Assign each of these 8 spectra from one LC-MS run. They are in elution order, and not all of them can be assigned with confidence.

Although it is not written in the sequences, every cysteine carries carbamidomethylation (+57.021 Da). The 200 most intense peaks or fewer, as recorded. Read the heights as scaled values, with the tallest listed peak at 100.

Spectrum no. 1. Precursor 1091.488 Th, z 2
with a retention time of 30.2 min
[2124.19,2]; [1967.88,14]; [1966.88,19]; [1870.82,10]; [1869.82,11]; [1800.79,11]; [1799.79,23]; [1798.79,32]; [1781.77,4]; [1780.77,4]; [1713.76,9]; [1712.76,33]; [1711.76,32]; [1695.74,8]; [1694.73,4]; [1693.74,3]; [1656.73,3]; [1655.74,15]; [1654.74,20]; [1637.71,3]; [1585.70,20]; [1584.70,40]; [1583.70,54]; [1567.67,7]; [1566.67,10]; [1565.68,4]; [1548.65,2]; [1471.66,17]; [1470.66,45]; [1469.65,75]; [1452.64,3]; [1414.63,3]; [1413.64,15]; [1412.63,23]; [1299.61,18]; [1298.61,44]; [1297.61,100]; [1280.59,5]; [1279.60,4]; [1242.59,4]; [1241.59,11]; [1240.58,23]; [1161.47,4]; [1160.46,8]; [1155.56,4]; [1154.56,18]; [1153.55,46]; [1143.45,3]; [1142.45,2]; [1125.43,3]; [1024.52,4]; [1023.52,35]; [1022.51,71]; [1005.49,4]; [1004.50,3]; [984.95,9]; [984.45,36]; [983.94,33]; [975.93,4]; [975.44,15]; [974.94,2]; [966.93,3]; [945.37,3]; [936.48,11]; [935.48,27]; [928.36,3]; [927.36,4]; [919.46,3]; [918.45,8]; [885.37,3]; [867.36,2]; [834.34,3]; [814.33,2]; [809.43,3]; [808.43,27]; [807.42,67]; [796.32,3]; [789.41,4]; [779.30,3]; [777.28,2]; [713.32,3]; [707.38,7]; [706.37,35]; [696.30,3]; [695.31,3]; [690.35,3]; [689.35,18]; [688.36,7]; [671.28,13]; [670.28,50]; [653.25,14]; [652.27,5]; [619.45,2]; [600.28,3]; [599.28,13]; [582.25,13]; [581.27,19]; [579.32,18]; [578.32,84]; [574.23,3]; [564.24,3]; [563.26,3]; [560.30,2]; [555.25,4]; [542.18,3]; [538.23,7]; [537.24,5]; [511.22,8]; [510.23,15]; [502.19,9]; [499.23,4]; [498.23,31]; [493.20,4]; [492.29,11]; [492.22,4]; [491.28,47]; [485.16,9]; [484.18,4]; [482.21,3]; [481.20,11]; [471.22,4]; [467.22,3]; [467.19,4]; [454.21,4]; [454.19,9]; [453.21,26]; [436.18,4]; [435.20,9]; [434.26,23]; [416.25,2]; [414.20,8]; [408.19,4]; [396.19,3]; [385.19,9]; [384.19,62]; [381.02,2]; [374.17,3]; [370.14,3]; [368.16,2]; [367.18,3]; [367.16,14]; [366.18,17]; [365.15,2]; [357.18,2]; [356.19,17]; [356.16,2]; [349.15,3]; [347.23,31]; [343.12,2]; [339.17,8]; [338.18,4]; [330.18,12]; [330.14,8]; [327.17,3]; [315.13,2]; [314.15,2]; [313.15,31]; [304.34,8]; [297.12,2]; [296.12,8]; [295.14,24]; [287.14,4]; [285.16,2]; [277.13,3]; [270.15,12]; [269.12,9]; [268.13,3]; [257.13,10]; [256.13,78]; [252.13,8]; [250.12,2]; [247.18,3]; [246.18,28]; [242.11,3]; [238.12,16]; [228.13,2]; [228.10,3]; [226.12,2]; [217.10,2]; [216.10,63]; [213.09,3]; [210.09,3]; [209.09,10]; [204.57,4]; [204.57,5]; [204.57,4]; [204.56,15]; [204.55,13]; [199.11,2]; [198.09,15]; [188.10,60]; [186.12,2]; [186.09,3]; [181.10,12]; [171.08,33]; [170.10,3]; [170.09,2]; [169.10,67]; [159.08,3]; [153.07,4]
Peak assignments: nothing assigned
Shortlist: unknown
Measured neutral mass: 2180.961 Da

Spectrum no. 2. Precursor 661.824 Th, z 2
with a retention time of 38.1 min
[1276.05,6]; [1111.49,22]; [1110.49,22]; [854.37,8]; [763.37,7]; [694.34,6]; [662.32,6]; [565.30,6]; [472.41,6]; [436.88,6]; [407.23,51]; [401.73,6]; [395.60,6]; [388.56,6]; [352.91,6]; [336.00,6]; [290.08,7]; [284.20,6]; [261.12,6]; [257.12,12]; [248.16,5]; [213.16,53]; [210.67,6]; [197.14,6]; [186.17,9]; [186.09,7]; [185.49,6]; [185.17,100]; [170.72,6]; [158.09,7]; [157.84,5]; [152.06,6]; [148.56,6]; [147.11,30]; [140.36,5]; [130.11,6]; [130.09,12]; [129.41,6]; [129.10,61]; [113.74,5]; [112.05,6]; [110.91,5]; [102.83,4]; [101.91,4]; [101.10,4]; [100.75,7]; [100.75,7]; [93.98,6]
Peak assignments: nothing assigned
Shortlist: no reliable match
Measured neutral mass: 1321.633 Da

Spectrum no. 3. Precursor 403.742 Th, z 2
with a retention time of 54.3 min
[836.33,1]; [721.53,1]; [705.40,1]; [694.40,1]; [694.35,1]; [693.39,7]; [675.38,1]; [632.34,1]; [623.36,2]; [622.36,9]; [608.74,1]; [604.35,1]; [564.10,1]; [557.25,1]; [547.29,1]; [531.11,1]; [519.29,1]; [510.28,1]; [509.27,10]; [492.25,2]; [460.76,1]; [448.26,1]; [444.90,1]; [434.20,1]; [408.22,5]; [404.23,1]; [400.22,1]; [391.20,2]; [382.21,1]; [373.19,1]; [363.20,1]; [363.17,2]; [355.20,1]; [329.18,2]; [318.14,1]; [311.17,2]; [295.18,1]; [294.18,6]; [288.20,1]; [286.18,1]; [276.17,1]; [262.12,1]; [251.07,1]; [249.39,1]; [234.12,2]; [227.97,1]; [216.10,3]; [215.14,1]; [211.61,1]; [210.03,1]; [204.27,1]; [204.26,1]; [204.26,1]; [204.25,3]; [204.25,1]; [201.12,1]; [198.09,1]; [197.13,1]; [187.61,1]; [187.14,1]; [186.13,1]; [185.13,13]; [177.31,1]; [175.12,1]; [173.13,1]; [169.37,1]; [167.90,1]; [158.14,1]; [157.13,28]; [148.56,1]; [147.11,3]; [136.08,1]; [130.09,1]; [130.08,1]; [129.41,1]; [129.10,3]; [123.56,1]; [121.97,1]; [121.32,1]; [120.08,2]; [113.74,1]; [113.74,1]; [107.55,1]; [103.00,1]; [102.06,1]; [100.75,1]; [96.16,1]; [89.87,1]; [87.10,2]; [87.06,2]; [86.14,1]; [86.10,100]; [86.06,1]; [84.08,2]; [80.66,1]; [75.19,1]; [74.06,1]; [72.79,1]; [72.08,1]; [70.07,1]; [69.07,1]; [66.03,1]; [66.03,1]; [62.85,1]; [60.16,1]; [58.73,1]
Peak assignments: {"147.11": "y1", "294.18": "y2", "408.22": "y3", "509.27": "y4", "622.36": "y5", "693.39": "y6", "185.13": "b2", "129.10": "y1-H2O", "130.09": "y1-NH3", "276.17": "y2-H2O", "391.20": "y3-NH3", "492.25": "y4-NH3", "604.35": "y5-H2O", "675.38": "y6-H2O", "157.13": "a2", "187.14": "int(IT-CO)", "197.13": "int(IT-H2O)", "198.09": "int(TN-H2O)", "215.14": "int(IT)", "216.10": "int(TN)", "234.12": "int(NF-CO)", "262.12": "int(NF)", "286.18": "int(AIT)", "311.17": "int(ITN-H2O)", "329.18": "int(ITN)", "363.17": "int(TNF)", "400.22": "int(AITN)", "74.06": "imm. T", "84.08": "imm. K-NH3", "86.10": "imm. L/I", "87.06": "imm. N", "120.08": "imm. F", "87.10": "imm. L/I isotope", "158.14": "a2 isotope", "186.13": "b2 isotope", "295.18": "y2 isotope", "510.28": "y4 isotope", "623.36": "y5 isotope", "694.40": "y6 isotope"}
Shortlist:
1. LAITNFK - 0.98
Mods: none
Theoretical neutral mass: 805.4698 Da
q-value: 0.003
Measured neutral mass: 805.469 Da

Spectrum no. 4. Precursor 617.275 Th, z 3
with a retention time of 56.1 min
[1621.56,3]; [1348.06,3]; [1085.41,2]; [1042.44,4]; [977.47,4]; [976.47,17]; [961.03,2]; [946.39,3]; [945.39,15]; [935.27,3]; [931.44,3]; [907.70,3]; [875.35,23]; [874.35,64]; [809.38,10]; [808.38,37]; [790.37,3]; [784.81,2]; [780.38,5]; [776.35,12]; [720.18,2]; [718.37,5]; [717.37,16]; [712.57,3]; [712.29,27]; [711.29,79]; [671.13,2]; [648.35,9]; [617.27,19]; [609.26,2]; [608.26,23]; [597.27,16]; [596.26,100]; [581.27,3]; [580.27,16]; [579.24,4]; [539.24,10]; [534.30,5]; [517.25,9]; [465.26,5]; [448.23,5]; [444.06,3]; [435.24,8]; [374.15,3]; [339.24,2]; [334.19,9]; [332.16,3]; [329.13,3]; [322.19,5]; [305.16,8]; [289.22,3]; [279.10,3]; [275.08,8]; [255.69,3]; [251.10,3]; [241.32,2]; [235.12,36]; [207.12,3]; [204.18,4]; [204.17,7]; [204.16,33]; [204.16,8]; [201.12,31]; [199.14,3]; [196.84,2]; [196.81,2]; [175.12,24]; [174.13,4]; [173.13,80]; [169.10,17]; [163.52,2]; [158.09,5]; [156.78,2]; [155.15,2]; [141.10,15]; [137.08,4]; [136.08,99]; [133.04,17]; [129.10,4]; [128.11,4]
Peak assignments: nothing assigned
Shortlist: no confident match
Measured neutral mass: 1848.803 Da

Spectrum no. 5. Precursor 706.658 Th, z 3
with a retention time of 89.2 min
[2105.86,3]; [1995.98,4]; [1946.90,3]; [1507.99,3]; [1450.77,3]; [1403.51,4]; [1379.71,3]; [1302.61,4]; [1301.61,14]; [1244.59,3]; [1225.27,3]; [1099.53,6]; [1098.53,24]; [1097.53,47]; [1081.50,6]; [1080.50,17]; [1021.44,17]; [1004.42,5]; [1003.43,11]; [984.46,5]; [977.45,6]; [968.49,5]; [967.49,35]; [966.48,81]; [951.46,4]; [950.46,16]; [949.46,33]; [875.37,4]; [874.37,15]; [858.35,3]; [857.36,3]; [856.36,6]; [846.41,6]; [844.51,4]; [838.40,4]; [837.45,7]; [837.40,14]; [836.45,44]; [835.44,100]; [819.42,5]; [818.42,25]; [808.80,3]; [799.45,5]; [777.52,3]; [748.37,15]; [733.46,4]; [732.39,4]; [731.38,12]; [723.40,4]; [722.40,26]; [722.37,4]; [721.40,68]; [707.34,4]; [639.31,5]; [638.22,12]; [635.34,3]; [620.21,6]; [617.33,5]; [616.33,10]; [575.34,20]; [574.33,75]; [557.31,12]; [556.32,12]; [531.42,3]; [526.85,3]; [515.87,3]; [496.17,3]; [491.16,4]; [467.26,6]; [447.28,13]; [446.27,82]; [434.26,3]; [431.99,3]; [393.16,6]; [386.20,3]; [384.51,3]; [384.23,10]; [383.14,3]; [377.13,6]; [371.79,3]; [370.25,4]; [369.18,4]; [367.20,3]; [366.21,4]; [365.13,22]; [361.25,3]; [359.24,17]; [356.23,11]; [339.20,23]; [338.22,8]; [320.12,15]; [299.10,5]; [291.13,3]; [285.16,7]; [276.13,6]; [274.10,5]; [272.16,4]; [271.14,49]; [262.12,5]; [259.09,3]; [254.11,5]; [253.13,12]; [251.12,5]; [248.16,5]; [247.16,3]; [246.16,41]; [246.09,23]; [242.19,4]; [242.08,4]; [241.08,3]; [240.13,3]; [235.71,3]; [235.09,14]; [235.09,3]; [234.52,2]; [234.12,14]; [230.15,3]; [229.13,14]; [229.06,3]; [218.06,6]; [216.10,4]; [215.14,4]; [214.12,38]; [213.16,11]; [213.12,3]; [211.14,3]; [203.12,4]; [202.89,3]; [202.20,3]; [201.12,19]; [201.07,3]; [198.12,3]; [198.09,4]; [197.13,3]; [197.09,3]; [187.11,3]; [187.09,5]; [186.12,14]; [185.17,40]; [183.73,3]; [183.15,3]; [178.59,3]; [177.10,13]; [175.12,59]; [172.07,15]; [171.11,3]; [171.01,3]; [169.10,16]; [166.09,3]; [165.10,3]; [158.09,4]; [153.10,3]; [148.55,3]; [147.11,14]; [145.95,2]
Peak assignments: nothing assigned
Shortlist: no peptide assigned
Measured neutral mass: 2116.952 Da

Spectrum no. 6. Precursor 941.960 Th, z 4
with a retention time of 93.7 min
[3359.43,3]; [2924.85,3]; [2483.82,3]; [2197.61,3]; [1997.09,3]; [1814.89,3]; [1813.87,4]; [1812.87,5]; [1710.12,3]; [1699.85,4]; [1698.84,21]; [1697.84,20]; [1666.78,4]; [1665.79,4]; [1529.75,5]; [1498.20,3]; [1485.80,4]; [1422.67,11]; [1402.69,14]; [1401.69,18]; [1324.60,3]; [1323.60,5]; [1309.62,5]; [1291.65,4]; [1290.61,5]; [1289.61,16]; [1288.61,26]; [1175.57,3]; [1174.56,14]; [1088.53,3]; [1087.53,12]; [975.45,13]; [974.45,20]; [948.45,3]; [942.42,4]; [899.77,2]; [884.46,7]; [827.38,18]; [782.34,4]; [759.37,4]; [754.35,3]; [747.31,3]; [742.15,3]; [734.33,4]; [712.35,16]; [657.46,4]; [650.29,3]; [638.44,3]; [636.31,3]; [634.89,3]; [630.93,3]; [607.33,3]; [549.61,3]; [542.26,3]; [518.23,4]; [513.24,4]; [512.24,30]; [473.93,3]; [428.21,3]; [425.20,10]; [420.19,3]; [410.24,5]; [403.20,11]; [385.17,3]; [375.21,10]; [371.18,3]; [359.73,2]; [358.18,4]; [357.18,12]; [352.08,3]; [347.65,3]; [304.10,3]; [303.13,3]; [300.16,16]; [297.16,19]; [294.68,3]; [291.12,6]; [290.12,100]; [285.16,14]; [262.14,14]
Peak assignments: nothing assigned
Shortlist: unassigned
Measured neutral mass: 3763.811 Da

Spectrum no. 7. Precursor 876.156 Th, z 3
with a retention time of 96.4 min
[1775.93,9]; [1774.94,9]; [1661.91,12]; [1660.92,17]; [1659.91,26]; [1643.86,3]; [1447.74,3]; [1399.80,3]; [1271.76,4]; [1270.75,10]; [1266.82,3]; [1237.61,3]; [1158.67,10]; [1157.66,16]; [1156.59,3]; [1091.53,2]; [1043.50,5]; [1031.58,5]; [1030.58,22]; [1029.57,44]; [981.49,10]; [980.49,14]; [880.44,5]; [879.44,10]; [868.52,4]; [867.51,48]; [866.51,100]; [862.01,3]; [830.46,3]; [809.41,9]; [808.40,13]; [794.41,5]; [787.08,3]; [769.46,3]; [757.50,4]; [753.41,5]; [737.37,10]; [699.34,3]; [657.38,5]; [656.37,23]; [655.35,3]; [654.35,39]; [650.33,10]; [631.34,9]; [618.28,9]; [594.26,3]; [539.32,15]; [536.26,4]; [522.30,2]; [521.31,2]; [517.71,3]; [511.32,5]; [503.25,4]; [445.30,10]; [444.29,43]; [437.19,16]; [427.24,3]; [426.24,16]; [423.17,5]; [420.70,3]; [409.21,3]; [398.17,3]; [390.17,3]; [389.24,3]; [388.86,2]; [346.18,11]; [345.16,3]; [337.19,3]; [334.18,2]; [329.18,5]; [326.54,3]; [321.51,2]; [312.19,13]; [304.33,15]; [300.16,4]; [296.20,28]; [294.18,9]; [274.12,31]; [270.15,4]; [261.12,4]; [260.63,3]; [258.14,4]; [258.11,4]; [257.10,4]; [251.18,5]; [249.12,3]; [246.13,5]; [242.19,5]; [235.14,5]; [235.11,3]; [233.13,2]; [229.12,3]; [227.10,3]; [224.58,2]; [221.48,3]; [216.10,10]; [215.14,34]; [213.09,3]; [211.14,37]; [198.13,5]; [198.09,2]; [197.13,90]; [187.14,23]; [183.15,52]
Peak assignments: nothing assigned
Shortlist: not identified
Measured neutral mass: 2625.446 Da

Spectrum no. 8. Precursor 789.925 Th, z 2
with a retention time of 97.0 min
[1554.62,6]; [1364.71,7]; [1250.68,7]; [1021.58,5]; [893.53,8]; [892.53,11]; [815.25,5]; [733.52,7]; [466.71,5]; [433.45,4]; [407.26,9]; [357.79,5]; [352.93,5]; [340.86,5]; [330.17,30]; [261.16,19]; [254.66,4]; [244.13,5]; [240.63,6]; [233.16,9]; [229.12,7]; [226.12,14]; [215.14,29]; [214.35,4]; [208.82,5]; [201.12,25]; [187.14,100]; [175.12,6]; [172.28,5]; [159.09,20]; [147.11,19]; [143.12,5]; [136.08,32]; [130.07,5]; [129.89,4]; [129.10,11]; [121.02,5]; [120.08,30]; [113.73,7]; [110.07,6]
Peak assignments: nothing assigned
Shortlist: unassigned
Measured neutral mass: 1577.835 Da

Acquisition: Peptides were generated by digestion with trypsin. The spectra were recorded on Q Exactive.